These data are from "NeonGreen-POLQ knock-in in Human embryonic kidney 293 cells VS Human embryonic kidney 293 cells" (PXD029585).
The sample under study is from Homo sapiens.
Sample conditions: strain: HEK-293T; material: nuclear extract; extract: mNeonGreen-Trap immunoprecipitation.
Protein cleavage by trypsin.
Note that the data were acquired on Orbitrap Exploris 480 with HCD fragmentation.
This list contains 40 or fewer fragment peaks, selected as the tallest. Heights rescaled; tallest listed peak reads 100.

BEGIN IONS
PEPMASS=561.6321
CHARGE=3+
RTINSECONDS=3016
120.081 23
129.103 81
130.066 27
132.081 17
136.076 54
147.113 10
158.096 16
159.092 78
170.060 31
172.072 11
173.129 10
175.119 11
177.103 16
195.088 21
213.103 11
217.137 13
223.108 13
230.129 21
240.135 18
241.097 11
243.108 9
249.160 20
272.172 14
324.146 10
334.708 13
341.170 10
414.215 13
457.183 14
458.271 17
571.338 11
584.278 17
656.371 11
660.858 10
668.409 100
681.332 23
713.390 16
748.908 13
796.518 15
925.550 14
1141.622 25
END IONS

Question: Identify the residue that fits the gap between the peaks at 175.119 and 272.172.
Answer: The interval measures 97.053 and matches proline (P), residue mass 97.053.

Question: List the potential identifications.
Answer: WANGLSEEKPLSVPR
Confidence: 99%

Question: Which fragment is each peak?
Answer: 668.409 y(6) | 159.092 imm W | 1141.622 y(10) | 230.129 a(2) | 458.271 y(4) | 713.390 y(13)++ | 925.550 y(8) | 272.172 y(2) | 748.908 y(14)++ | 334.708 y(6)++ | 172.072 internal NG | 175.119 y(1) | 656.371 y(12)++ | 243.108 internal ANG

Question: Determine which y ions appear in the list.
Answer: y1, y2, y4, y6, y8, y10, y12, y13 and y14.

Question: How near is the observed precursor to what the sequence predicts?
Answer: Theoretical m/z = 561.6335, thus error = -2.6 ppm.

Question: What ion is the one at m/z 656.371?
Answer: m/z: 656.371 | Ion: y(12)++ | Description: the last 12 residues (GLSEEKPLSVPR), charge 2+

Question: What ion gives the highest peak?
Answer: Identity of m/z 668.409: y(6) - the last 6 residues (PLSVPR), charge 1+.